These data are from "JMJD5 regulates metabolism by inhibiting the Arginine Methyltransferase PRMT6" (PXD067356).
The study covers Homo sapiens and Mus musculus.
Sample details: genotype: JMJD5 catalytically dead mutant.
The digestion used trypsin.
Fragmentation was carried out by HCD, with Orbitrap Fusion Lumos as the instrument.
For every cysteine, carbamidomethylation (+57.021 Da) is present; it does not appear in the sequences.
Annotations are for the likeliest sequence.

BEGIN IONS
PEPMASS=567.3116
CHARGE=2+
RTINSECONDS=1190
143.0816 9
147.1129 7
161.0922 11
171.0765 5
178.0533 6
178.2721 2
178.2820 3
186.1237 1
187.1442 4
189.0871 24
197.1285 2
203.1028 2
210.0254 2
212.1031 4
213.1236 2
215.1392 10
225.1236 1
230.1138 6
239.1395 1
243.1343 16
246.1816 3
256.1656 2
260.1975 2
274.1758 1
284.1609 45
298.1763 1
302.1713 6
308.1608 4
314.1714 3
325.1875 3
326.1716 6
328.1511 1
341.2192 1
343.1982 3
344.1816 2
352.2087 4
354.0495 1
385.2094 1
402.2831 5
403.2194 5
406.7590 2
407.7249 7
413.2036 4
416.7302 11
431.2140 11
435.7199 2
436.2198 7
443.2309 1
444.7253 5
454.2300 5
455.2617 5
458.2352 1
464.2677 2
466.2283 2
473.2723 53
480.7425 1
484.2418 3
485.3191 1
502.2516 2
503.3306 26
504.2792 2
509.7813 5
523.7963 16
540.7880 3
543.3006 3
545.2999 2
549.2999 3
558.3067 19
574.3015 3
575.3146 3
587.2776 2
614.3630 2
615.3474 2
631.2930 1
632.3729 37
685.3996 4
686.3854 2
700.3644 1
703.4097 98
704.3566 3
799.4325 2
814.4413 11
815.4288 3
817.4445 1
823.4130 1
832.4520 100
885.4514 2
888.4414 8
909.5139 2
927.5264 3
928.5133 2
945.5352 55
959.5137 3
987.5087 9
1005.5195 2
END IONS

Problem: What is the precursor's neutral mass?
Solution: 1132.609 Da, where the mass equals 2 times (m/z − 1.00728).

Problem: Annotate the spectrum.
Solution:
147.11,y1
246.18,y2
402.28,y3
503.33,y4
632.37,y5
703.41,y6
352.21,y6++
832.45,y7
416.73,y7++
945.54,y8
473.27,y8++
523.80,y9++
189.09,b2
302.17,b3
431.21,b4
502.25,b5
631.29,b6
888.44,b8
444.73,b8++
987.51,b9
485.32,y4-H2O
614.36,y5-H2O
615.35,y5-NH3
685.40,y6-H2O
686.39,y6-NH3
814.44,y7-H2O
815.43,y7-NH3
407.72,y7-H2O++
927.53,y8-H2O
928.51,y8-NH3
464.27,y8-H2O++
171.08,b2-H2O
284.16,b3-H2O
413.20,b4-H2O
484.24,b5-H2O
435.72,b8-H2O++
161.09,a2
274.18,a3
403.22,a4
959.51,a9
558.31,parent-H2O++
187.14,internal TL-CO
197.13,internal TL-H2O
215.14,internal TL
225.12,internal LE-H2O
243.13,internal LE
314.17,internal LEA
326.17,internal TLE-H2O
344.18,internal TLE
458.24,internal AETR

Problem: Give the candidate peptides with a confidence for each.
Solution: STLEAETRVK
Confidence in the match: firm, 99%
Not ruled out: none in contention